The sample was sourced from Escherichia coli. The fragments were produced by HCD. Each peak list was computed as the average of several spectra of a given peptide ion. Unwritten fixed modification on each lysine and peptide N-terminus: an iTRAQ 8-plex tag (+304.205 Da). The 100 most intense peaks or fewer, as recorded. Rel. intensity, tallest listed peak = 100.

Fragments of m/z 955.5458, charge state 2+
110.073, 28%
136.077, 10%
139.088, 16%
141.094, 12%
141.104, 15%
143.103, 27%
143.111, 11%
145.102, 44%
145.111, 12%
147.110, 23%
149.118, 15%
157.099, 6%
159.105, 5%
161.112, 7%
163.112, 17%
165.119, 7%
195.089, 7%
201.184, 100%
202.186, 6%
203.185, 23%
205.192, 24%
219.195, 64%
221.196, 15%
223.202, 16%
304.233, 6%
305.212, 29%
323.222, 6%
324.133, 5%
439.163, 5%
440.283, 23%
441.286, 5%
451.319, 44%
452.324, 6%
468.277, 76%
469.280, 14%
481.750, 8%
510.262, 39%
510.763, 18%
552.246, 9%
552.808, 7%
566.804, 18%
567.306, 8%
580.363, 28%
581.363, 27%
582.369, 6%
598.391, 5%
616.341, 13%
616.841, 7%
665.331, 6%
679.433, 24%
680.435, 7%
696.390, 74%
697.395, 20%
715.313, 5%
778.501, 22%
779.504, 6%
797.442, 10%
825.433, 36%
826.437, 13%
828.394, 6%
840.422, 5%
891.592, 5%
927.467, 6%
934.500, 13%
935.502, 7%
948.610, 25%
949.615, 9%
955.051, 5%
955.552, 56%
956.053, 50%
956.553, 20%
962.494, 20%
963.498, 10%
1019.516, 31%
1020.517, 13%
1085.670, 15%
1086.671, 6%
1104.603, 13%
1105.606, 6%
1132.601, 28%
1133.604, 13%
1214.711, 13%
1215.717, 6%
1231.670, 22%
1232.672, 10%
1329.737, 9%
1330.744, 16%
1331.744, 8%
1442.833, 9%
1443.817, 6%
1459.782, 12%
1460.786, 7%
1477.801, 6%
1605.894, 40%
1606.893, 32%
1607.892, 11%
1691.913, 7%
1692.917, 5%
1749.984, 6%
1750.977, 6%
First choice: YLDEHGIVVEK (confident)
Molecular formula: C73[13C]14H140N20[15N]2O25; Intensity explained: 61%; From protein: Inducible lysine decarboxylase (cadA, P0A9H3); Organism: Escherichia coli
Peak labels:
110.073 imm. H
136.077 imm. Y
195.089 int(HG)
305.212 intact tag
324.133 int(EHG)
439.163 int(DEHG)
440.283 a1
441.286 a1 iso1
451.319 y1
452.324 y1 iso1
468.277 b1
469.280 b1 iso1
481.750 b5(2+)
510.262 b6(2+)
510.763 b6(2+) iso1
566.804 b7(2+)
567.306 b7(2+) iso1
580.363 y2
616.341 b8(2+)
616.841 b8(2+) iso1
679.433 y3
680.435 y3 iso1
696.390 b3
697.395 b3 iso1
778.501 y4
779.504 y4 iso1
797.442 a4
825.433 b4
826.437 b4 iso1
891.592 y5
934.500 a5
935.502 a5 iso1
948.610 y6
949.615 y6 iso1
955.552 prec(2+)
956.053 prec(2+) iso1
956.553 prec(2+) iso2
962.494 b5
963.498 b5 iso1
1019.516 b6
1020.517 b6 iso1
1085.670 y7
1086.671 y7 iso1
1104.603 a7
1105.606 a7 iso1
1132.601 b7
1133.604 b7 iso1
1214.711 y8
1215.717 y8 iso1
1231.670 b8
1232.672 b8 iso1
1329.737 y9
1330.744 b9
1331.744 b9 iso1
1442.833 y10
1443.817 y10 iso1
1459.782 b10
1460.786 b10 iso1